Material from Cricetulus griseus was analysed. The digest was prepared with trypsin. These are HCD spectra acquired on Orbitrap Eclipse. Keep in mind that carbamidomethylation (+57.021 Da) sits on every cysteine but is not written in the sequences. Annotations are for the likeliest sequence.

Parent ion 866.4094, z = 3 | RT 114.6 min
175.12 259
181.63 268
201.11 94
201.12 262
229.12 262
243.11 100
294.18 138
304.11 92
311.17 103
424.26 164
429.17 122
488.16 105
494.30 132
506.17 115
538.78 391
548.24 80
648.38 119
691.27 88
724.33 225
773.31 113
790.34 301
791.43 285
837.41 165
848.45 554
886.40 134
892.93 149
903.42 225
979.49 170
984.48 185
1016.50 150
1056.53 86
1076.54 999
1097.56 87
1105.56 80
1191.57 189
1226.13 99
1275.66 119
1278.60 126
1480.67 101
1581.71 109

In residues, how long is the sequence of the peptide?
Residue count: 24.

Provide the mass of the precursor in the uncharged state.
Computed: 2596.206 Da. Method: (m/z − 1.00728) × 3.

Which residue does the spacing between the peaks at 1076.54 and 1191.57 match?
Spacing 115.03 -> aspartate (D), residue mass 115.03.

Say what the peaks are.
294.18: y2 +FK
494.30: y4 +SL
791.43: y7 +PAE
848.45: y8 +G
979.49: y9 +M
1076.54: y10 +P
538.78: y10++
1191.57: y11 +D
1278.60: y12 +S
1480.67: y14 +DS
1581.71: y15 +T
243.11: b2 +NQ
429.17: b4 +DA
691.27: b6 +FD
790.34: b7 +V
903.42: b8 +I
1016.50: b9 +I
773.31: b7-NH3
886.40: b8-NH3
201.12: int. SL
304.11: int. TDS

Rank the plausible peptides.
NQDAFDVIITDSSDPMGPAESLFK
Match confidence: high, 99%
Alternative assignments: nothing close
Further peaks fit a co-eluting peptide: LFEYGGFPPESNYLFLGDYVDR [z=3] - y1 175.12, y6 724.33, y7 837.41, y8 984.48, y9 1097.56